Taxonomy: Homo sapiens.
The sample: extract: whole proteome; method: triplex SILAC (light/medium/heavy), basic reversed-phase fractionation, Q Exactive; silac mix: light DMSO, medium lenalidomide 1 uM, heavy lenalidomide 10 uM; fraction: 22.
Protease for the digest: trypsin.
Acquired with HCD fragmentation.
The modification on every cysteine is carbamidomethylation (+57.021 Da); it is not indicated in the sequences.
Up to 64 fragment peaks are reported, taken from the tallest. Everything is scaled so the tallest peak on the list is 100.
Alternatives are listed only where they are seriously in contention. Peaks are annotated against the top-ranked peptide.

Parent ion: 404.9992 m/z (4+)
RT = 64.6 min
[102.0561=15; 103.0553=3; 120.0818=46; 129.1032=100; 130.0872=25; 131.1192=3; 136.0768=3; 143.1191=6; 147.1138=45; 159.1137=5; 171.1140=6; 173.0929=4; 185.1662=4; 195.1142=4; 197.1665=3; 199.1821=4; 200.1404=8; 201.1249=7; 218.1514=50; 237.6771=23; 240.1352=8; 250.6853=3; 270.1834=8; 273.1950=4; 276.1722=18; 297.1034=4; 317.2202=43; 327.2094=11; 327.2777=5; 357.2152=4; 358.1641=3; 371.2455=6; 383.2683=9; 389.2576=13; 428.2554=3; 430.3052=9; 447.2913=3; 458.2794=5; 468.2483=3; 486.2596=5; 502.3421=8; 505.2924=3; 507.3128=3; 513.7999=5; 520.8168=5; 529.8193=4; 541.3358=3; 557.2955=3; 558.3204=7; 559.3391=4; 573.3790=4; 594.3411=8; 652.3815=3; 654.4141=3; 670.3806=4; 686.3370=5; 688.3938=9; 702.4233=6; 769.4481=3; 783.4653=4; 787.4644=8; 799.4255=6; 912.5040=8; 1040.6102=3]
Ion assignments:
129.1032	y1-H2O
218.1514	y2
120.0818	immonium F
147.1138	y1
317.2202	y3
130.0872	y1-NH3
276.1722	b2
102.0561	immonium E
389.2576	b3
688.3938	y6
430.3052	y4
502.3421	b4
787.4644	y7
200.1404	y2-H2O
594.3411	b10(2+)
201.1249	y2-NH3
558.3204	y10(2+)
143.1191	VA-CO internal
702.4233	b6
371.2455	b3-H2O
171.1140	VA internal
458.2794	y8(2+)
159.1137	y3(2+)
486.2596	EKVE internal
520.8168	b9-H2O(2+)
513.7999	y9-H2O(2+)
670.3806	y6-H2O
573.3790	b5
529.8193	b9(2+)
357.2152	EKV internal
358.1641	VEE internal
541.3358	y5-H2O
769.4481	y7-H2O
428.2554	AEKV internal
Plausible peptides:
1. FKLLAEKVEEIVAK	0.99
Mods: none
Calculated mass: 1615.9549 Da
Error: +7.9 ppm
Matched intensity: 76%
Taxon: Homo sapiens
Measured neutral mass: 1615.968 Da
Order not shown by the fragments: F1-K2